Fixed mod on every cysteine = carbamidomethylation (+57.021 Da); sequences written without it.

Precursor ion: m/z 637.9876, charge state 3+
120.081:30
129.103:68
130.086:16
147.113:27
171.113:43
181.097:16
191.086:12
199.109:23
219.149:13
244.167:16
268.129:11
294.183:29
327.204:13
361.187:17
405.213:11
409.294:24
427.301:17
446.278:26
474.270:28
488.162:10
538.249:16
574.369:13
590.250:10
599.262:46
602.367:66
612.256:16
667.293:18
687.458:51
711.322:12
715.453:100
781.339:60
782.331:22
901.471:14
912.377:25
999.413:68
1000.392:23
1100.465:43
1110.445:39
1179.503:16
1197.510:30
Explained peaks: {"y1": 147.113, "y2": 294.183, "y4": 538.249, "y5": 667.293, "y6": 781.339, "y7": 912.377, "y8": 999.413, "y9": 1100.465, "y10": 1197.510, "y10 2+": 599.262, "b6": 602.367, "b7": 715.453, "y1-H2O": 129.103, "y1-NH3": 130.086, "y3-H2O": 405.213, "y10-H2O": 1179.503, "y10-H2O 2+": 590.250, "a6": 574.369, "a7": 687.458, "int GI": 171.113, "int PT-H2O": 181.097, "int PT": 199.109, "int VGGI": 327.204, "int FVGG": 361.187, "int NEDE": 488.162, "immonium F": 120.081}
Sequence: KIFVGGIPTSMNEDEFK
Confidence: confident, 99%
Modified residues: none
Molecular formula: C86H134N20O27S
Error: -2.0 ppm
Backbone bonds with an ion: 10 of 16
Order not shown by the fragments: K1-G6, D14-E15

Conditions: Conditions of this sample: organism: Nicotiana benthamiana. Digestion: trypsin. How were the spectra acquired? On Orbitrap Exploris 480, using HCD.